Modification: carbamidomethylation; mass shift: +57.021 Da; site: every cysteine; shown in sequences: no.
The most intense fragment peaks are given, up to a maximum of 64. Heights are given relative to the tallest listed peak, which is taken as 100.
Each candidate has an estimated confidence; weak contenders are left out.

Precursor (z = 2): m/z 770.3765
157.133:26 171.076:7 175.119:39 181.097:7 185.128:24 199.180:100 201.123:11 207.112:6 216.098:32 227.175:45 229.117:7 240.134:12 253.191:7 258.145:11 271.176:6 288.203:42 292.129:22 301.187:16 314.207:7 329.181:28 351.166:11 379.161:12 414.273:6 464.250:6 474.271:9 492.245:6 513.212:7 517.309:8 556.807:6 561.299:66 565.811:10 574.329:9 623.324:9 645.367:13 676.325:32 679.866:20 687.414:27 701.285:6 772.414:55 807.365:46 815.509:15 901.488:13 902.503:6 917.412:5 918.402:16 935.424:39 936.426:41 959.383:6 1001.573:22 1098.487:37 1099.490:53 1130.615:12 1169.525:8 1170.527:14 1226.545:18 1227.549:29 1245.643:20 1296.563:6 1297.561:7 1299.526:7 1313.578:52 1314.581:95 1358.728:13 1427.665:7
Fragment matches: y1+ 175.119; a2+ 199.180; int. LS 201.123; int. SGA 216.098; b2+ 227.175; int. LSG-H2O 240.134; int. LSG 258.145; y2-NH3+ 271.176; y2+ 288.203; int. YQ 292.129; b3+ 314.207; int. LSGA 329.181; int. SGAY 379.161; y4+ 474.271; y5+ 561.299; y6+ 676.325; y7+ 807.365; y8-H2O+ 917.412; y8-NH3+ 918.402; y8+ 935.424; y8+ isotope 936.426; y9+ 1098.487; y10+ 1169.525; y11+ 1226.545; y12+ 1313.578
Assignment: ILSGAYQMDSGEIR
Confidence: near certain
Mods: none
Formula: C65H106N18O23S
Calculated mass: 1538.7399 Da
Source protein: Xylose ABC transporter, ATP-binding protein (xylG, Q5LV39)
Residues: 55-68
Protein's organism: Ruegeria pomeroyi
Precursor neutral mass: 1538.738 Da

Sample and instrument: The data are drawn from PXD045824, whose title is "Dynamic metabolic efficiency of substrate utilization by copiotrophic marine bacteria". Species listed for the study: Alteromonas macleodii and Ruegeria pomeroyi DSS-3. The sample: strain: DSS-3; material: cells; medium: glucose + acetate. Protease: trypsin. What were the spectra measured on? Orbitrap Fusion.